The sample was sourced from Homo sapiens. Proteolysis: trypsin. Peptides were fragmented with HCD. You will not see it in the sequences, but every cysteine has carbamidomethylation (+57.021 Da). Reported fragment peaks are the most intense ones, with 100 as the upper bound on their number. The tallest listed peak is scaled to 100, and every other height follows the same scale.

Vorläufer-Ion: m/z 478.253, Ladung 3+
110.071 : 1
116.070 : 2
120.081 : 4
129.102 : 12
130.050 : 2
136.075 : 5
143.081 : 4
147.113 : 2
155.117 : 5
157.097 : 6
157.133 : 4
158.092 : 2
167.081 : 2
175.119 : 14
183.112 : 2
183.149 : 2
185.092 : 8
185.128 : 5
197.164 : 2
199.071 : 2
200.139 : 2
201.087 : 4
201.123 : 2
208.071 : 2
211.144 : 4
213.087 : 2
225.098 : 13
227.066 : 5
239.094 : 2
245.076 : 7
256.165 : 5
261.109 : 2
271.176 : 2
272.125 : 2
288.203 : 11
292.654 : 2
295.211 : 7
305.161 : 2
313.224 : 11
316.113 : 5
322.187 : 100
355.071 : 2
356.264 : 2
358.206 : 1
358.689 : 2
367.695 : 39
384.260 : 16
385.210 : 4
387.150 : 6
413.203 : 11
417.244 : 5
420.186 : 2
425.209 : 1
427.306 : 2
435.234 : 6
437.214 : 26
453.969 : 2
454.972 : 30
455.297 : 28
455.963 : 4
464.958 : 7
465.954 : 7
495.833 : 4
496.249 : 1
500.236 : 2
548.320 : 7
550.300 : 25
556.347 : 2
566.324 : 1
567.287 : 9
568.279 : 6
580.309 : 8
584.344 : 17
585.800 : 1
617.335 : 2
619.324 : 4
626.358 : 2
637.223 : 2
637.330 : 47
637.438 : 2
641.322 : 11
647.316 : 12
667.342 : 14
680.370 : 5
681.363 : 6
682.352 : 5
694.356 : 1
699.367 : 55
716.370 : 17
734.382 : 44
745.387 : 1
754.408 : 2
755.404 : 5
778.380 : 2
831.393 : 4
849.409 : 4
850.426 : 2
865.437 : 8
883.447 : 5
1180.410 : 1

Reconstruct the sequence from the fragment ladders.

Precursor (3+) at m/z 478.253: neutral mass 1431.737 Da.

y series, C-terminal residue first, counted from water plus a proton (19.018):
y1 175.119: +156.101 = R
y2 322.187: +147.068 = F
y3 437.214: +115.027 = D
y4 550.300: +113.086 = L/I
y5 637.330: +87.030 = S
y6 734.382: +97.052 = P
y7 849.409: +115.027 = D
Taking the last y ion from MH+ leaves 583.34 = an open gap

b ions in order from the N-terminus, measured from a proton (1.007):
b2 200.139: +199.132 = a gap consistent with A + K
b3 313.224: +113.085 = L/I
b4 384.260: +71.036 = A
b5 455.297: +71.037 = A
b6 584.344: +129.047 = E
b7 699.367: +115.023 = D
b9 883.447: +184.080 = a gap consistent with P + S

Together the steps give [199.132]LAAEDPSLDFR, with each open stretch written as its mass. I and L are not distinguished.

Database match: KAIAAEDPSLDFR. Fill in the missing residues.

KA weighs 199.132, for the gap of 199.132.
Calculated mass 1431.736 Da; observed 1431.737 Da.

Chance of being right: 99%
Peak labels:
  120.081 F immonium
  143.081 internal-AA
  157.097 internal-PS-CO
  157.133 internal-AI-CO
  158.092 y1-NH3
  167.081 internal-PS-H2O
  175.119 y1
  183.112 b2-NH3
  185.092 internal-PS
  185.128 internal-AI
  200.139 b2
  201.087 internal-AE
  201.123 internal-SL
  213.087 internal-DP
  227.066 internal-ED-H2O
  245.076 internal-ED
  256.165 internal-AIA
  272.125 internal-AAE
  295.211 b3-H2O
  305.161 y2-NH3
  313.224 b3
  316.113 internal-AED
  322.187 y2
  356.264 a4
  358.689 y6-H2O(2+)
  367.695 y6(2+)
  384.260 b4
  385.210 internal-IAAE
  387.150 internal-AAED
  413.203 internal-DPSL
  420.186 y3-NH3
  425.209 y7(2+)
  437.214 y3
  455.297 b5
  550.300 y4
  556.347 a6
  566.324 b6-H2O
  584.344 b6
  619.324 y5-H2O
  637.330 y5
  699.367 b7
  716.370 y6-H2O
  734.382 y6
  831.393 y7-H2O
  849.409 y7
  865.437 b9-H2O
  883.447 b9
Looks chimeric with: SHPLLSQSYELR [z=3] - b2 225.098, y2 288.203, y3 417.244, b4 435.234, b5 548.320, y4 580.309, y5 667.342